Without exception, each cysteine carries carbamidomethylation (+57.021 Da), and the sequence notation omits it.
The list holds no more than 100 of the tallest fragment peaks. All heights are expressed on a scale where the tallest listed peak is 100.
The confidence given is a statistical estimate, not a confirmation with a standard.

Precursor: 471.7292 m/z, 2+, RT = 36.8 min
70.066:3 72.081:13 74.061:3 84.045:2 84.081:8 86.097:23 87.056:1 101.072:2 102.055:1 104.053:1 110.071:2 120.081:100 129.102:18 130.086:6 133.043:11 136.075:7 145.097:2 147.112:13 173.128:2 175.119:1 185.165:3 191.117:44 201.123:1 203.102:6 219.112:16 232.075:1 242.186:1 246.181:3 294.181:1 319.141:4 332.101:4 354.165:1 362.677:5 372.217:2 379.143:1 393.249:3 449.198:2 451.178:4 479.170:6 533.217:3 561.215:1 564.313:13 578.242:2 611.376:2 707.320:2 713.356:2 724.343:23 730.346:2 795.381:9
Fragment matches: 147.112 [y1], 246.181 [y2], 393.249 [y3], 564.313 [y5], 724.343 [y6], 362.677 [y6^2+], 795.381 [y7], 219.112 [b2], 379.143 [b3], 129.102 [y1-H2O], 130.086 [y1-NH3], 707.320 [y6-NH3], 354.165 [y6-NH3^2+], 191.117 [a2], 232.075 [AC internal], 319.141 [GNF internal], 332.101 [CGN internal], 479.170 [CGNF internal], 72.081 [immonium V], 84.081 [immonium K-NH3], 87.056 [immonium N], 120.081 [immonium F], 133.043 [immonium C(cam)]
Putative IDs:
  FACGNFVK (0.99)
Molecular formula: C43H63N11O11S | Theoretical neutral mass: 941.4429 Da | Error: +1.0 ppm | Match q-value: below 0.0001 | Protein: Membrane metallo-endopeptidase-like 1 (A0A7M7H6E2) | Measured neutral mass: 941.444 Da

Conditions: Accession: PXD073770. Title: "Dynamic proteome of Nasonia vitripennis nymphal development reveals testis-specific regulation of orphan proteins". The sample comes from Nasonia vitripennis. The peptides result from digestion with trypsin. Acquisition instrument: Q Exactive HF.